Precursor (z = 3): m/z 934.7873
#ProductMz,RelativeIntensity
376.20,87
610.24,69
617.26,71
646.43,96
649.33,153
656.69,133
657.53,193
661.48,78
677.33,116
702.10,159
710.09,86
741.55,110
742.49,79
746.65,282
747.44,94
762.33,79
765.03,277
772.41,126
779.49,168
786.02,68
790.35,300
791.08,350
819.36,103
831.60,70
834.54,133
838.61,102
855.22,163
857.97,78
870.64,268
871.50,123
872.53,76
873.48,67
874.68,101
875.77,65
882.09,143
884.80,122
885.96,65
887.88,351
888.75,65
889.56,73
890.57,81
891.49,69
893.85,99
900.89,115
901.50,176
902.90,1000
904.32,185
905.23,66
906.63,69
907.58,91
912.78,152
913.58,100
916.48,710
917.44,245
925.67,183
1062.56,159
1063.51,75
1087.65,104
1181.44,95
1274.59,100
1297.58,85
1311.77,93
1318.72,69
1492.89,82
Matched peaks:
916.48 b6-H2O
790.35 y4
765.03 y12²⁺
917.44 b6-H2O+i
901.50 y5-H2O
1062.56 b7 or b18-H2O²⁺
649.33 y9²⁺ or a4
772.41 y4-H2O
677.33 b4
1087.65 y7
1274.59 b9
710.09 b11²⁺
1297.58 y9
661.48 y3
Hits:
1) (+229.16)-SEAC(+57.02)PC(+57.02)QPDSGSPLPAEEEK(+229.16)R - fairly high, 90%
Mods: a TMT 6/10/11-plex tag on the N-terminus, carbamidomethylation on C4, carbamidomethylation on C6 and a TMT 6/10/11-plex tag on K20; Formula: C110[13C]8H190N30[15N]2O42S2; Precursor mass error: +1.2 ppm; Explained intensity: 28%; Bond coverage: 7 of 20; Source protein: Protein scribble homolog (SCRIB, Q14160); Position in protein: 493-513; Organism: Homo sapiens; Stretches of unproven order: S1-C4, P5-D9, S10-G11, P13-L14, P15-E17, E19-R21

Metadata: The sample is from Homo sapiens. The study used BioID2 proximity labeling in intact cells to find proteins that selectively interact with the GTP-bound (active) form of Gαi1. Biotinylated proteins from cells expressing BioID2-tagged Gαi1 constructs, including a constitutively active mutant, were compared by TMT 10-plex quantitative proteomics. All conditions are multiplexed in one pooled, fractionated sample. Digested with trypsin. Which instrument and fragmentation? Orbitrap Fusion and CID. Fragment masses are of low resolution, good to about 0.5 m/z.